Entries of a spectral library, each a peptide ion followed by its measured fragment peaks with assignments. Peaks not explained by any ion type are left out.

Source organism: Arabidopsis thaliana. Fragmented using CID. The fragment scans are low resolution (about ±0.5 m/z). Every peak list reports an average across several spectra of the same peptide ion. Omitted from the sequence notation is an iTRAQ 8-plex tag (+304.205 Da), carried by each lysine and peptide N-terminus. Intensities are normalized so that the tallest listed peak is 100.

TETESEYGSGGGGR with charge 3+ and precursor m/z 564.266
Peak: 346.37, Intensity: 55.1 y4
Peak: 403.32, Intensity: 41.2 y5
Peak: 404.35, Intensity: 13.8 y5 iso1
Peak: 490.29, Intensity: 60.6 y6
Peak: 491.27, Intensity: 17.9 y6 iso1
Peak: 547.35, Intensity: 100.0 y7
Peak: 548.36, Intensity: 25.8 y7 iso1
Peak: 601.39, Intensity: 43.5 b8++
Peak: 644.83, Intensity: 40.1 b9++
Peak: 664.49, Intensity: 65.2 b10-H2O++
Peak: 710.31, Intensity: 26.3 y8
Peak: 765.39, Intensity: 42.4 b4
Peak: 981.40, Intensity: 70.9 b6
Peak: 982.51, Intensity: 23.6 b6 iso1
Confidence: 99%

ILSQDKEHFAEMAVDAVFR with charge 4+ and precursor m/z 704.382
Peak: 418.30, Intensity: 4.8 b1
Peak: 492.27, Intensity: 19.4 y4
Peak: 493.33, Intensity: 4.1 y4 iso1
Peak: 569.80, Intensity: 32.1 b9+++
Peak: 593.45, Intensity: 31.6 b10+++
Peak: 607.24, Intensity: 20.2 y5
Peak: 608.33, Intensity: 6.0 y5 iso1
Peak: 636.47, Intensity: 100.0 b11+++
Peak: 647.37, Intensity: 3.5 b6++
Peak: 680.06, Intensity: 52.1 b12+++
Peak: 737.03, Intensity: 11.4 b14+++
Peak: 775.20, Intensity: 22.0 b15+++
Peak: 777.36, Intensity: 18.8 y7
Peak: 778.37, Intensity: 6.8 y7 iso1
Peak: 780.39, Intensity: 11.3 b8++
Peak: 798.81, Intensity: 8.7 b16+++
Peak: 854.06, Intensity: 3.8 b9++
Peak: 890.47, Intensity: 4.1 y8-H2O
Peak: 908.27, Intensity: 11.3 y8
Peak: 909.36, Intensity: 4.6 y8 iso1
Peak: 1037.40, Intensity: 9.1 y9
Peak: 1038.45, Intensity: 4.3 y9 iso1
Peak: 1108.49, Intensity: 11.3 y10
Peak: 1109.51, Intensity: 4.4 y10 iso1
Peak: 1255.54, Intensity: 3.6 y11
Confidence: 99%